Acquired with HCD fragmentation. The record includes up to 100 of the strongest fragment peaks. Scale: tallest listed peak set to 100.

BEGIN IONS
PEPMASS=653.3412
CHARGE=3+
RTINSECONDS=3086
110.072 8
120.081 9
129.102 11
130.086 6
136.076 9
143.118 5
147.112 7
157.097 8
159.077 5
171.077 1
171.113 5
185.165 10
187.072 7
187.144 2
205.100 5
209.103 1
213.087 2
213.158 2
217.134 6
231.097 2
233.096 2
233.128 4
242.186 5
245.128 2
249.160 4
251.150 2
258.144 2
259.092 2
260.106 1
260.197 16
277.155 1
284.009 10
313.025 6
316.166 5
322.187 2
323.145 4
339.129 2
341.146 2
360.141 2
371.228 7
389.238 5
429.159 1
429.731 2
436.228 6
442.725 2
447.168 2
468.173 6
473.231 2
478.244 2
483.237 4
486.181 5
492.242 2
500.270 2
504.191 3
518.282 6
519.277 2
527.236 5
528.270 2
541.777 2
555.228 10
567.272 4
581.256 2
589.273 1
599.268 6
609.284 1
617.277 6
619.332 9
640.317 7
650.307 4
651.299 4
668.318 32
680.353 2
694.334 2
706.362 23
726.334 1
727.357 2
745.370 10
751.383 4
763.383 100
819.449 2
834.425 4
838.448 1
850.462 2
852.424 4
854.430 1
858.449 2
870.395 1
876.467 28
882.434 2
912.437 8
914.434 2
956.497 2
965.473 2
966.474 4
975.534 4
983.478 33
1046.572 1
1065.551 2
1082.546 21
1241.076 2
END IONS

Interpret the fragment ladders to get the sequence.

Given a precursor m/z of 653.3412 and a charge of 3+, the neutral mass equals 1957.002 Da.

y ions: C-terminus first, starting mass water plus a proton (19.018):
y1 147.112: +128.094 = K
y2 260.197: +113.085 = L/I
y3 389.238: +129.041 = E
y4 518.282: +129.044 = E
y5 619.332: +101.050 = T
y6 706.362: +87.030 = S
y7 763.383: +57.021 = G
y8 876.467: +113.084 = L/I
y9 975.534: +99.067 = V
y10 1046.572: +71.038 = A
Last y ion to whole peptide (MH+): 911.44 = unidentified residues

For the b series, read from the N-terminus and start from a proton (1.007):
b2 233.096: +232.089 = a gap that could be M + T
b 555.228: +322.132 = unidentified residues
b 668.318: +113.090 = L/I
b 912.437: +244.119 = a gap that could be F + P, or L/I + M
b 983.478: +71.041 = A
b 1082.546: +99.068 = V

So far the sequence reads (232.089 Da)(322.132 Da)L(244.119 Da)AVLGSTEELK, with masses in place of the unread parts. L = Leu or Ile.

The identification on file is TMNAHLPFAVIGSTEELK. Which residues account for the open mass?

232.089: TM, 232.088 by calculation
322.132: NAH, 322.139 by calculation
244.119: PF, 244.121 by calculation
Total: 1956.998 Da calculated, 1957.002 Da from the precursor.

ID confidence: confident, 99%
Fragment matches:
- 110.07: imm(H)
- 120.08: imm(F)
- 129.10: y1-H2O
- 130.09: y1-NH3
- 143.12: internal AV-CO
- 147.11: y1
- 171.11: internal AV
- 185.17: internal VI-CO
- 205.10: a2
- 209.10: internal AH
- 213.09: internal TE-H2O
- 213.16: internal VI
- 217.13: internal PF-CO
- 231.10: internal TE
- 233.10: b2
- 242.19: y2-H2O
- 245.13: internal PF
- 251.15: internal HL
- 258.14: internal IGS
- 259.09: internal EE
- 260.20: y2
- 316.17: internal PFA
- 322.19: internal AHL
- 323.15: internal NAH
- 360.14: internal TEE
- 371.23: y3-H2O
- 389.24: y3
- 429.73: y8-H2O++
- 436.23: internal NAHL
- 483.24: b9-H2O++
- 492.24: b9++
- 500.27: y4-H2O
- 518.28: y4
- 527.24: a5
- 541.78: b10++
- 555.23: b5
- 619.33: y5
- 650.31: b6-H2O
- 668.32: b6
- 706.36: y6
- 745.37: y7-H2O
- 763.38: y7
- 858.45: y8-H2O
- 876.47: y8
- 912.44: b8
- 965.47: b9-H2O
- 975.53: y9
- 983.48: b9
- 1046.57: y10
- 1082.55: b10